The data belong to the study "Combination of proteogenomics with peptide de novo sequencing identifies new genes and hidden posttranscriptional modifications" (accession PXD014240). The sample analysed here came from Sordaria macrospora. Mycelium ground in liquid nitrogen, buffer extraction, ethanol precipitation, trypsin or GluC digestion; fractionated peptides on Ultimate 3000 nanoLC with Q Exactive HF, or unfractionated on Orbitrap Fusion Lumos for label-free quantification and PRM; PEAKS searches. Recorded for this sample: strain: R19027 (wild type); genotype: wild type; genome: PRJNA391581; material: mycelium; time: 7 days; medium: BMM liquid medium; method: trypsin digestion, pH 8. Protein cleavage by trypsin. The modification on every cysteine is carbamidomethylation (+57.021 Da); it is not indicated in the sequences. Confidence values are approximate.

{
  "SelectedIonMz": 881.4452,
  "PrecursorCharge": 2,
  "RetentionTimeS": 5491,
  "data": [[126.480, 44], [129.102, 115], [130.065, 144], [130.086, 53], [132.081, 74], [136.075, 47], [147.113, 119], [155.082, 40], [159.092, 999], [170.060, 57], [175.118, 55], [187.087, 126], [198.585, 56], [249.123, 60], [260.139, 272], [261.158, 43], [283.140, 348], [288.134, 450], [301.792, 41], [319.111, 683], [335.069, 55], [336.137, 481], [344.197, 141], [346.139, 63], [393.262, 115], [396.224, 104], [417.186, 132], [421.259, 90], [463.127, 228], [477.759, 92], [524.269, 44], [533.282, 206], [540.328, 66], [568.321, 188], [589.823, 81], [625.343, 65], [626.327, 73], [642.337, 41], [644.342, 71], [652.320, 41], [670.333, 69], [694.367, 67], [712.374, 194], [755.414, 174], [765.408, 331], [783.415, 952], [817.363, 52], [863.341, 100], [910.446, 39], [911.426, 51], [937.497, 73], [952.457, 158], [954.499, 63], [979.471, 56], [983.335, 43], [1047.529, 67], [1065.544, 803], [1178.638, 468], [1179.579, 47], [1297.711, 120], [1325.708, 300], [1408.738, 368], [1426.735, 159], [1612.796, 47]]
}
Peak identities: y2+ +WM 336.137 | y8+ 979.471 | b4+ 421.259 | b5+ +F 568.321 | b6+ +G 625.343 | b7+ +S 712.374 | b8+ +A 783.415 | b10+ +PG 937.497 | b11+ +Q 1065.544 | b11++ 533.282 | b12+ +I 1178.638 | b12++ 589.823 | b13+ +F 1325.708 | b14+ +T 1426.735 | b15+ +W 1612.796 | b7-H2O+ 694.367 | b8-H2O+ 765.408 | b11-H2O+ 1047.529 | b11-H2O++ 524.269 | b14-H2O+ 1408.738 | a4+ 393.262 | a5+ 540.328 | a13+ 1297.711 | int. PG 155.082 | int. FT 249.123 | int. TW-CO 260.139 | int. IF 261.158 | int. PGQ 283.140 | int. TW 288.134 | int. PGQI 396.224 | int. PGQIFT 644.342 | imm. W 159.092
Rank 1: LLGHFGSAPGQIFTWM - 99%
Modified residues: none; Theoretical neutral mass: 1760.8708 Da; Precursor mass error: +2.8 ppm; Backbone bonds with an ion: 11 of 15; Protein: Phosphoketolase (SMACR_06396, A0A8S8ZI62); Species: Sordaria macrospora; Neutral mass: 1760.876 Da; Stretches of unproven order: L1-H4, P9-G10